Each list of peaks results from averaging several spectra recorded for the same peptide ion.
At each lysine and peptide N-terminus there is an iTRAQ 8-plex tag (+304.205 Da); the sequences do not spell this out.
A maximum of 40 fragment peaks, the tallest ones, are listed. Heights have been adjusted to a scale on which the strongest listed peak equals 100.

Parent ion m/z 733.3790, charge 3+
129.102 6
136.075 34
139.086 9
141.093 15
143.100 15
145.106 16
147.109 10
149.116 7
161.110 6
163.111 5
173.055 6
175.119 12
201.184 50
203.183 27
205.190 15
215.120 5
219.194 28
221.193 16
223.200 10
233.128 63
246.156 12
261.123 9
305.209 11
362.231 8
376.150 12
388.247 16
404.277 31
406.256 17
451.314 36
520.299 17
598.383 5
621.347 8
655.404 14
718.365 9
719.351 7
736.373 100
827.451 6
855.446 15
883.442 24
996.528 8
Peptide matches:
- TNTDFLPYN(deam)GDGFK 0.99
Organism: Arabidopsis thaliana
Explained peaks: 736.373 -> b4, 451.314 -> y1, 136.075 -> imm(Y), 883.442 -> b5, 406.256 -> b1, 520.299 -> b2, 855.446 -> a5, 655.404 -> y3, 376.150 -> PYN(deam) internal, 305.209 -> cleaved tag, 718.365 -> b4-H2O, 996.528 -> b6, 621.347 -> b3, 719.351 -> b4-NH3, 827.451 -> y5, 598.383 -> y2

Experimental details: Sample: Arabidopsis thaliana. Ion dissociation was performed by HCD.